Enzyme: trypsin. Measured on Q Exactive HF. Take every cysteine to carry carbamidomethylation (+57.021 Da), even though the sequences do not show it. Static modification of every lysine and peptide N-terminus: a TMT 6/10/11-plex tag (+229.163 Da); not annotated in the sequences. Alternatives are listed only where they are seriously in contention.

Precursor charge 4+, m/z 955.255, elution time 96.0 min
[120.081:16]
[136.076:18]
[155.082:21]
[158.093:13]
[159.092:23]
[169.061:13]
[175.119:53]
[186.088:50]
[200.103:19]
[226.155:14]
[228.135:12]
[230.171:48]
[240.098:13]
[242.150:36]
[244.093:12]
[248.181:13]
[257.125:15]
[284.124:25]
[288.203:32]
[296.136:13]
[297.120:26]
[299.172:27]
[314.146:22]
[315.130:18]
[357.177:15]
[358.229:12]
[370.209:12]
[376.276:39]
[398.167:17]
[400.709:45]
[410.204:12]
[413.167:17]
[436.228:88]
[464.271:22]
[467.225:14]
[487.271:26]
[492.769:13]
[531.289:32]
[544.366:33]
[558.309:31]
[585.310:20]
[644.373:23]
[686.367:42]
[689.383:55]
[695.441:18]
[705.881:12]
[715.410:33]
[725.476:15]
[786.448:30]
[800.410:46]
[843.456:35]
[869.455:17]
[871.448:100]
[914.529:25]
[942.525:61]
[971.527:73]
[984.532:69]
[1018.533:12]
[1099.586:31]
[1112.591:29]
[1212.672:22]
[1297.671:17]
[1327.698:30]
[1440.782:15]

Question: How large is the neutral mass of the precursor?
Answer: Subtract 1.00728 from the m/z and multiply the result by 4: 3816.991 Da.

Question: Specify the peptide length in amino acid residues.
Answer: Length: 33 residues.

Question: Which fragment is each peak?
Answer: y_1-17 at 158.09, y_1 at 175.12, NA internal at 186.09, AQ internal at 200.10, QV internal at 228.14, cleaved tag at 230.17, LQ internal at 242.15, NE internal at 244.09, QQ internal at 257.13, y_2 at 288.20, NAL internal at 299.17, AQN internal at 314.15, DAQ internal at 315.13, QLD internal at 357.18, b_1 at 358.23, QIQ internal at 370.21, b_2 at 487.27, y_4 at 531.29, b_3 at 558.31, y_5 at 644.37, b_4 at 686.37, y_6 at 715.41, y_7 at 786.45, b_5 at 800.41, a_6 at 843.46, b_6 at 871.45, y_9 at 971.53, b_7 at 984.53, y_10 at 1099.59, b_8 at 1112.59, y_11 at 1212.67, b_10 at 1297.67, y_12 at 1327.70, y_13 at 1440.78

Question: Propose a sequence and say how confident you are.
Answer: QEAQNALQGQLGQVDAQIQQLDLQGQAAINEIR, high, 99%

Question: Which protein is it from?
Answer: YlqD protein (Synpcc7942_0919, Q31PS0), residues 25 to 57 (not unique: other genes encoding it, 1).

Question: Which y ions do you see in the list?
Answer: y1, y2, y4, y5, y6, y7, y9, y10, y11, y12 and y13.

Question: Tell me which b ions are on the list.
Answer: b1, b2, b3, b4, b5, b6, b7, b8 and b10.

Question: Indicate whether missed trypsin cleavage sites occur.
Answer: Zero.